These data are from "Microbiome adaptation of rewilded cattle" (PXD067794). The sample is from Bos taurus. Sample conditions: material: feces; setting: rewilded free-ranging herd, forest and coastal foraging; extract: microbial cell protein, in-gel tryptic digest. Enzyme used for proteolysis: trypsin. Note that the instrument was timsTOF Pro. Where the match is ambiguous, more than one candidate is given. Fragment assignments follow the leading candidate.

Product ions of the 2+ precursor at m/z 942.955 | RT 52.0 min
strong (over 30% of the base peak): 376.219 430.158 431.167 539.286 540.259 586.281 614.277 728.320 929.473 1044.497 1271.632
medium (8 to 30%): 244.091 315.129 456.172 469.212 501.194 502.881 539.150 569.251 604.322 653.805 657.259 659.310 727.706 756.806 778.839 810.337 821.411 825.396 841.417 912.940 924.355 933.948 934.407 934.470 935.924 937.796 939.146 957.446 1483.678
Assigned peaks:
ion	m/z
y4	376.219
y5 +Y	539.286
y9	929.473
y10 +D	1044.497
y12 +NL	1271.632
y16++	821.411
b2 +[Carbamidomethyl]-GE	244.091
b3 +A	315.129
b4 +D	430.158
b5 +A	501.194
b6 +L	614.277
b7 +N	728.320
a6	586.281
precursor-H2O++	933.948
Sequence: [Carbamidomethyl]-GEADALNLDGGYIYTAGK [75%] / another sequence or form [25%]
Measured neutral mass: 1883.895 Da